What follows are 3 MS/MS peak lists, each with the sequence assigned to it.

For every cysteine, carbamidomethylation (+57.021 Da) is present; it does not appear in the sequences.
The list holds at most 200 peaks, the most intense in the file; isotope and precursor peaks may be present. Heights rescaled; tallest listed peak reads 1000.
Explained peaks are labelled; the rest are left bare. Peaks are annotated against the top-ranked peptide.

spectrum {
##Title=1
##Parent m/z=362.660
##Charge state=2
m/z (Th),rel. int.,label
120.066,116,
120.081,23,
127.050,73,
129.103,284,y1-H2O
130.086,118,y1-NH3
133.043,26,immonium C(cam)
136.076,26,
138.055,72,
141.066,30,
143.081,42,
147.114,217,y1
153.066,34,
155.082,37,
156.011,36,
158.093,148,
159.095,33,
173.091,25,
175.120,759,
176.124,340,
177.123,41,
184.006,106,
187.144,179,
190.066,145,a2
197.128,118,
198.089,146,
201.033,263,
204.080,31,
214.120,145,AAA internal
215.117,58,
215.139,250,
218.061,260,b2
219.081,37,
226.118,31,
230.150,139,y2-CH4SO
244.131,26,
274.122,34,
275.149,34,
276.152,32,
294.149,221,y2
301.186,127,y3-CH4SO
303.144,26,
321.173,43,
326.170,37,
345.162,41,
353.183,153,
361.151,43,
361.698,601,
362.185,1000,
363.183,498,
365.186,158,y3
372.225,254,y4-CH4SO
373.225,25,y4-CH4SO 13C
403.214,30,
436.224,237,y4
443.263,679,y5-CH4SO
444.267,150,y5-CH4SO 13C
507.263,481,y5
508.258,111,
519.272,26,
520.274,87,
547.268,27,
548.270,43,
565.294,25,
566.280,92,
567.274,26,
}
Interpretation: GCAAAM[Oxidation]K - firm
Monoisotopic mass: 723.3044 Da

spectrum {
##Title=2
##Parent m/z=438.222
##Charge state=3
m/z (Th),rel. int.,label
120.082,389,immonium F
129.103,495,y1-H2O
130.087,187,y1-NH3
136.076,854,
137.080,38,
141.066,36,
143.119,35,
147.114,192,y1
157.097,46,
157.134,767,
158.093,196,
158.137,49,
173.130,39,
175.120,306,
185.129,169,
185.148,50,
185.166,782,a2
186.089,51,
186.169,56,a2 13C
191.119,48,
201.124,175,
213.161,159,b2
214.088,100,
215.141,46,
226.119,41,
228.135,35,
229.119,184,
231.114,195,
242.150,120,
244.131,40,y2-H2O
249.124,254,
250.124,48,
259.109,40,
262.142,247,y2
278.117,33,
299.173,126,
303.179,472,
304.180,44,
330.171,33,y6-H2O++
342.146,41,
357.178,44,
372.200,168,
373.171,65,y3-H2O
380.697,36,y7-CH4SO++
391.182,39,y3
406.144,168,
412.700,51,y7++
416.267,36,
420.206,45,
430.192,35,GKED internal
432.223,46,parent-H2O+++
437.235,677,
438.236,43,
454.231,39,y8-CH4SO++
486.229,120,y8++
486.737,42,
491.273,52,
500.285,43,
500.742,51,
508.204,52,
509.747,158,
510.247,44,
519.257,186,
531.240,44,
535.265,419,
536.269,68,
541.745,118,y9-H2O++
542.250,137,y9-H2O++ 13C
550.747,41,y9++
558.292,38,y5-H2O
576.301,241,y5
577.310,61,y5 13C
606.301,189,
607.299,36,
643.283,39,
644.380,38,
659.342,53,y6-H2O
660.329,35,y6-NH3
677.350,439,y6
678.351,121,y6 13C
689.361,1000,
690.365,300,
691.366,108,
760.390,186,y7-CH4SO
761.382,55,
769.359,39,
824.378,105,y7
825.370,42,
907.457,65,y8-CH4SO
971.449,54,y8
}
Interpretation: LVEFM[Oxidation]TGKEDK - firm
Monoisotopic mass: 1311.6381 Da

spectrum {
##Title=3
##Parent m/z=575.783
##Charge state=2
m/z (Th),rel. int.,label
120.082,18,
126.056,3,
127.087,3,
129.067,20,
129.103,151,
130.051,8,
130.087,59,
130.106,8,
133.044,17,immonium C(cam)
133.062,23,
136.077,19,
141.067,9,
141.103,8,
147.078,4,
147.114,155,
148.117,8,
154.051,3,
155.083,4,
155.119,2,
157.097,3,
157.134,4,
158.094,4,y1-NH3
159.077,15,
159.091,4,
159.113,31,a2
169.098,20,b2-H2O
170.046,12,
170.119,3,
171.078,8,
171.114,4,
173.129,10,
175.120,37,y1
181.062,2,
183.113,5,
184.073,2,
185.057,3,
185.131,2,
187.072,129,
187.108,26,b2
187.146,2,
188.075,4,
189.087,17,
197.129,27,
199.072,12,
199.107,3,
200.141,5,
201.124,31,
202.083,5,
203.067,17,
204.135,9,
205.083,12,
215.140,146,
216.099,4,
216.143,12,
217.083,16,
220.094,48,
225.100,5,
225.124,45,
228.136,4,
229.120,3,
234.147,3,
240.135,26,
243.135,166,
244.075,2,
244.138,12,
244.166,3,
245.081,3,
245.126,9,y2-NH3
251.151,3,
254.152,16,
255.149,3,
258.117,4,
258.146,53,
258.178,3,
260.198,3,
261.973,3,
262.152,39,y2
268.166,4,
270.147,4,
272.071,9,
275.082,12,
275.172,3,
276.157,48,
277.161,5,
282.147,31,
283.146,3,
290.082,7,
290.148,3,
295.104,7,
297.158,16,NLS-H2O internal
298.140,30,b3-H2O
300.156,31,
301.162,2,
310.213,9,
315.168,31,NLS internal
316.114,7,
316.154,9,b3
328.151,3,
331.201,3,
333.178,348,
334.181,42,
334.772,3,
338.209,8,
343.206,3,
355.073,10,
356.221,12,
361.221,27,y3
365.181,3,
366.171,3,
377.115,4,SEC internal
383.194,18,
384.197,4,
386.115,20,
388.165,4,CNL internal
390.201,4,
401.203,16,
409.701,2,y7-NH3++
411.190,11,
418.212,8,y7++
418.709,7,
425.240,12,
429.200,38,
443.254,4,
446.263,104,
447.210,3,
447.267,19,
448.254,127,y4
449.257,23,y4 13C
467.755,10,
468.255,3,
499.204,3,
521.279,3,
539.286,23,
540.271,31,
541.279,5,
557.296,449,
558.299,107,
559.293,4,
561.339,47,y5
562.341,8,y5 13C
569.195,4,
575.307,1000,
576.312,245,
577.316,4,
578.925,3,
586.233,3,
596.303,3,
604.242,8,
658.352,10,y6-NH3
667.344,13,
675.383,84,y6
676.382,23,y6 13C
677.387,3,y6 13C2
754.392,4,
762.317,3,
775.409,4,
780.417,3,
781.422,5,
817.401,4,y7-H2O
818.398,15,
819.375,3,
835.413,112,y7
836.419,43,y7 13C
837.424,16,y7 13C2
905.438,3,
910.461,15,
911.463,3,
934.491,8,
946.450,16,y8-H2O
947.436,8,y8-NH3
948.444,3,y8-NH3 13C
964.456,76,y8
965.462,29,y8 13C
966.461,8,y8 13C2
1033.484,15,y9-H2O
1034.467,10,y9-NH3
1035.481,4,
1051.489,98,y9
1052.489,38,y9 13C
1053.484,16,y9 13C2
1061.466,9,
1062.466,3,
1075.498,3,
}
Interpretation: VSECNLSVSR - firm
Monoisotopic mass: 1149.5448 Da

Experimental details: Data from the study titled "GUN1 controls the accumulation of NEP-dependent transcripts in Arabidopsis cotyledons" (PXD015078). Origin (species): Arabidopsis thaliana. Enzymatic digestion was performed using trypsin. Which instrument? Q Exactive.